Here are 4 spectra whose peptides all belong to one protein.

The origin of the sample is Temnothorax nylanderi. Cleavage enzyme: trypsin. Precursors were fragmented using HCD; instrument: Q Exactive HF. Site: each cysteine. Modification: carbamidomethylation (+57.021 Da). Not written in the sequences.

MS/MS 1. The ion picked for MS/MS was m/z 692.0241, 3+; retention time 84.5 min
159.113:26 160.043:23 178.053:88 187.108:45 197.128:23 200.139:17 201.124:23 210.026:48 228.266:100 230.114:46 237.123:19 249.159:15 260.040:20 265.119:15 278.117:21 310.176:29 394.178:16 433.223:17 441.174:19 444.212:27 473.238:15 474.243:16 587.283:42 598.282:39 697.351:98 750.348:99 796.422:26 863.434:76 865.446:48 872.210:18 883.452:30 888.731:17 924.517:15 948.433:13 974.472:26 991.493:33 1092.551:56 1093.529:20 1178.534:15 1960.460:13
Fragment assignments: int(VS-CO) at 159.113, int(VS) at 187.108, b2 at 200.139, int(VT) at 201.124, int(TQ) at 230.114, y3 2+ at 237.123, y2 at 310.176, b9-H2O 2+ at 433.223, int(YNY) at 441.174, b4 at 444.212, y3 at 473.238, y4 at 587.283, b6 at 598.282, b7 at 697.351, y5 at 750.348, b8 at 796.422, y6 at 863.434, b9-H2O at 865.446, b9 at 883.452, y7-NH3 at 974.472, y7 at 991.493, y8 at 1092.551
Assignment: AKEDPGVVSVTQIYNYYK
Confidence: 0.99

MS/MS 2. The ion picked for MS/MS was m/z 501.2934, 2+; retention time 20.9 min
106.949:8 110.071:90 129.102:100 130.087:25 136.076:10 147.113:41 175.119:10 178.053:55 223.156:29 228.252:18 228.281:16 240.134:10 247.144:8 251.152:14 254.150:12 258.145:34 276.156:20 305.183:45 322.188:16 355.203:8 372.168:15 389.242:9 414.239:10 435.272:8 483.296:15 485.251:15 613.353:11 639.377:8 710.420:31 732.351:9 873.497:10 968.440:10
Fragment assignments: immonium H at 110.071, y1-H2O at 129.102, y1-NH3 at 130.087, immonium Y at 136.076, y1 at 147.113, int(HL-CO) at 223.156, int(HL) at 251.152, y2-H2O at 258.145, y2 at 276.156, int(AHL) at 322.188, b6-NH3 2+ at 355.203, int(YAH) at 372.168, y3 at 389.242, int(AHLI) at 435.272, int(YAHL) at 485.251, b5 at 613.353, y5 at 639.377, y6 at 710.420, y7 at 873.497
Assignment: KYAHLIEK
Confidence: 0.99

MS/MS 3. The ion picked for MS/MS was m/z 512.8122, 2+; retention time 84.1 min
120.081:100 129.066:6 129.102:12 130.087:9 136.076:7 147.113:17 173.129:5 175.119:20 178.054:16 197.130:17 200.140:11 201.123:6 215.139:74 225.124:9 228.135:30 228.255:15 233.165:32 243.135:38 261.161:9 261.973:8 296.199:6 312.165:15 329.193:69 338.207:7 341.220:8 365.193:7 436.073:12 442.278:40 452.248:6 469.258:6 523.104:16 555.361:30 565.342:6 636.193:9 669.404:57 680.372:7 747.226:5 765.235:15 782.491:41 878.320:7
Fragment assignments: y1 at 175.119, int(LN-CO) at 200.140, a2 at 215.139, b2-H2O at 225.124, int(LN) at 228.135, b2 at 243.135, y3-NH3 at 312.165, y3 at 329.193, b3-H2O at 338.207, int(ILN) at 341.220, y4 at 442.278, b4-H2O at 452.248, y5 at 555.361, b5-H2O at 565.342, y6 at 669.404, y7 at 782.491
Assignment: EILNIIPGR
Confidence: 0.99

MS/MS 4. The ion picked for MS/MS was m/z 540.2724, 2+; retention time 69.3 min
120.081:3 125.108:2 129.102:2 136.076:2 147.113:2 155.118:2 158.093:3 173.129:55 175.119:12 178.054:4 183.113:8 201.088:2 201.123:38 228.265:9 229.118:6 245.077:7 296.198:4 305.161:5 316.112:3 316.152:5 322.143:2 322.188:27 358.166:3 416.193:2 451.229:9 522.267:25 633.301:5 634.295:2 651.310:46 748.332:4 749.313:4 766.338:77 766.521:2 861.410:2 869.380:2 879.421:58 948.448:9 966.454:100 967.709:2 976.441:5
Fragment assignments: immonium F at 120.081, y1-NH3 at 158.093, a2 at 173.129, y1 at 175.119, b2-H2O at 183.113, int(EA) at 201.088, b2 at 201.123, int(LD) at 229.118, int(DE) at 245.077, b3-H2O at 296.198, y2-NH3 at 305.161, int(DEA) at 316.112, int(SLD) at 316.152, y2 at 322.188, y3 at 451.229, y4 at 522.267, y5-H2O at 633.301, y5 at 651.310, y6-H2O at 748.332, y6-NH3 at 749.313, y6 at 766.338, y7-H2O at 861.410, y7 at 879.421, y8-H2O at 948.448, y8 at 966.454
Assignment: ISLDEAEFR
Confidence: 0.99

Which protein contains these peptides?
Transaldolase (LOC112452466, A0A6J1PGT0, Temnothorax curvispinosus).

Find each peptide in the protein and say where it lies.
KYAHLIEK (57-64), EILNIIPGR (94-102), AKEDPGVVSVTQIYNYYK (208-225), ISLDEAEFR (287-295).

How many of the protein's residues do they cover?
The protein has 332 residues and they cover 44 of them (13%).